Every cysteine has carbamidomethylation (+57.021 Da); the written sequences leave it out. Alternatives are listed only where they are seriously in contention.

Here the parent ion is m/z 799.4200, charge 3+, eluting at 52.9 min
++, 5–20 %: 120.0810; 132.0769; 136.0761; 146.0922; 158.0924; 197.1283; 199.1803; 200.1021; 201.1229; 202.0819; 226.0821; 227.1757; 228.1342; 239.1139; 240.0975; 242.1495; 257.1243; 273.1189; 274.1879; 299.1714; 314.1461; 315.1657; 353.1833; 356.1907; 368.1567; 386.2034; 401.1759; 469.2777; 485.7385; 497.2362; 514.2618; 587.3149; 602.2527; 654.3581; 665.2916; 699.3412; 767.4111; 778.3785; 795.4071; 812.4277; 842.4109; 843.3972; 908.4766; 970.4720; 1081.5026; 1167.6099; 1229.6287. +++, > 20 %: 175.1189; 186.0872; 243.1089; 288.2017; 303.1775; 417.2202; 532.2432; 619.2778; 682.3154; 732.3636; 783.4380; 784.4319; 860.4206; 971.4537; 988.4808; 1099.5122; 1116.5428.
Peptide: ISNAQGQLLNQLQQQLSDNQR
Estimated confidence: 0.90
Chemical formula: C98H166N34O36; Mass error: +7.4 ppm; Matched intensity: 79%; Backbone bonds with an ion: 16 of 20; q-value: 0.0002; Measured neutral mass: 2395.238 Da
Peak identities:
619.2778 y5
732.3636 y6
988.4808 y8
417.2202 y3
1116.5428 y9
860.4206 y7
784.4319 a8
243.1089 internal NQ
1099.5122 y9-NH3
971.4537 y8-NH3
303.1775 y2
175.1189 y1
532.2432 y4
186.0872 internal NA
682.3154 b7-NH3
843.3972 y7-NH3
199.1803 internal LL-CO
356.1907 internal LNQ
386.2034 b4
257.1243 internal QQ
1229.6287 y10
485.7385 y8-H2O^2
812.4277 b8
514.2618 b5
314.1461 internal NAQ
227.1757 internal LL
299.1714 internal GQL
315.1657 b3
273.1189 internal SNA
842.4109 y7-H2O
469.2777 internal QLLN
242.1495 internal QL
699.3412 b7
202.0819 internal SN
401.1759 internal SNAQ
228.1342 internal LN
1167.6099 b11
200.1021 internal AQ
970.4720 y8-H2O
602.2527 y5-NH3
497.2362 b5-NH3
201.1229 b2
158.0924 y1-NH3
908.4766 b9-NH3

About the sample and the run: Protease for the digest: trypsin. Spectra were acquired by HCD fragmentation; the instrument was Q Exactive.